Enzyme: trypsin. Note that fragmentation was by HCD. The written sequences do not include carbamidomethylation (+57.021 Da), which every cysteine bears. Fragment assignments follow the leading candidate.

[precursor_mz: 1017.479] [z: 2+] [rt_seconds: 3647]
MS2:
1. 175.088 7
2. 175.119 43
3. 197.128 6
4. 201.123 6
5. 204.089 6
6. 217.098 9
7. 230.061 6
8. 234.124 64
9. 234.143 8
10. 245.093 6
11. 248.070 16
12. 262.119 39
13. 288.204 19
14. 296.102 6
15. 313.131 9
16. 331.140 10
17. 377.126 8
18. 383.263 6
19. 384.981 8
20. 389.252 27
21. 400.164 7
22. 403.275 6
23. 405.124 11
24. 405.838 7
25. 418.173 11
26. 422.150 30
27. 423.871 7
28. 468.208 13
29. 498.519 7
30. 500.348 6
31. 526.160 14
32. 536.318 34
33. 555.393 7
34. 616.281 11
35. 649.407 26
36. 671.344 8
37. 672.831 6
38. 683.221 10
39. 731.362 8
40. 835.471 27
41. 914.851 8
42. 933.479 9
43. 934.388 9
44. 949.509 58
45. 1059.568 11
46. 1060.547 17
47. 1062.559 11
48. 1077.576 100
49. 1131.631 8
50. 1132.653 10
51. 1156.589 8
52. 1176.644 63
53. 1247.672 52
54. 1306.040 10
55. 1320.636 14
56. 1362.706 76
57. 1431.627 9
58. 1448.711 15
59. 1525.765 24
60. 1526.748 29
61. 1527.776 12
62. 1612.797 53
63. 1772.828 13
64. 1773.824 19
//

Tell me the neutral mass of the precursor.
Multiplying (m/z − 1.00728) by 2 gives a neutral mass of 2032.943 Da.

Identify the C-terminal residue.
Arginine (R)

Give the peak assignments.
y(1) +R at 175.119, y(2) +I at 288.204, y(3) +T at 389.252, y(4) +F at 536.318, y(5) +I at 649.407, y(7) +GE at 835.471, y(8) +N at 949.509, y(9) +Q at 1077.576, y(10) +V at 1176.644, y(11) +A at 1247.672, y(12) +D at 1362.706, y(13) +Y at 1525.765, y(14) +S at 1612.797, y(15) +C at 1772.828, b(2) +NF at 262.119, b(3) +C at 422.150, y(9)-H2O at 1059.568, y(9)-NH3 at 1060.547, b(2)-NH3 at 245.093, b(3)-NH3 at 405.124, a(2) at 234.124, int. CS-H2O at 230.061, int. CS at 248.070, int. CSYD at 526.160, y(15) isotope at 1773.824

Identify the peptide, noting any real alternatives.
  NFCSYDAVQNGEIFTIR (prob. 99%)